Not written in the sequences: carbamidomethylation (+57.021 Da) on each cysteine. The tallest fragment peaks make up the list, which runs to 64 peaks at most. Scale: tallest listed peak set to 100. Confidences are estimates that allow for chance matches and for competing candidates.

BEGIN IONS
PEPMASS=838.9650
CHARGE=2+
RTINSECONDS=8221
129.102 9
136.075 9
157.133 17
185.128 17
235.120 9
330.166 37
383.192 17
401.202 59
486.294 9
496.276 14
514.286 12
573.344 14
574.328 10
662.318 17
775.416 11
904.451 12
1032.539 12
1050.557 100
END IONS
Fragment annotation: y9 = 1050.56, b2 +AI = 185.13, b4 +SE = 401.20, b5 +L = 514.29, y1-H2O = 129.10, y9-H2O = 1032.54, b4-H2O = 383.19, b5-H2O = 496.28, a2 = 157.13, a5 = 486.29, int PH = 235.12, int ISE = 330.17
Candidates:
- AISELIPHEIANIEK 0.90
Modifications: none
Elemental formula: C75H125N19O24
Precursor mass error: +0.6 ppm
Bond coverage: 4 of 14
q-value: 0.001

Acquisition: Digestion was done with trypsin. The measurements were made on Q Exactive.